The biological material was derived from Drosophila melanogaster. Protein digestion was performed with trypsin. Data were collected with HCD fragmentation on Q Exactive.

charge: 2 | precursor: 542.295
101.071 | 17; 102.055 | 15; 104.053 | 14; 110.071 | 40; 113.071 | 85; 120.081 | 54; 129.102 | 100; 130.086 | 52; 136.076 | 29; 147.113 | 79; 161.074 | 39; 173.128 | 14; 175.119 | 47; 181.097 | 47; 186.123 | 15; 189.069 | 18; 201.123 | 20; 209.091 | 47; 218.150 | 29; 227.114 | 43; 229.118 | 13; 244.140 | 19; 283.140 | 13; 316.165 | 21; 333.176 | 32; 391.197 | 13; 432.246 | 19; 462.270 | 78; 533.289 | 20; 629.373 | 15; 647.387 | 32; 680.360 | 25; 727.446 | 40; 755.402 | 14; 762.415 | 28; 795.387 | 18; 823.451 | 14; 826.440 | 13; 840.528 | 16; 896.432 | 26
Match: [Gln->pyro-Glu]-QPLDGKPFAK
Estimated confidence: 0.99
Other possibilities: n/a
Modifications: cyclisation to pyroglutamate on the N-terminus; Formula: C51H78N12O14; Explained intensity: 49%; Bonds covered: 6 of 9; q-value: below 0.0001; Protein: Small ribosomal subunit protein uS12m (tko, P10735); Protein positions: 50-59; Protein's organism: Drosophila melanogaster
Marked peaks: 147.11 = y1+ +K | 218.15 = y2+ +A | 462.27 = y4+ +PF | 647.39 = y6+ +GK | 762.42 = y7+ +D | 209.09 = b2+ +[Gln->pyro-Glu]-QP | 129.10 = y1-H2O+ | 130.09 = y1-NH3+ | 201.12 = y2-NH3+ | 181.10 = a2+ | 533.29 = precursor-H2O++ | 316.17 = int(PFA) | 101.07 = imm(Q) | 120.08 = imm(F)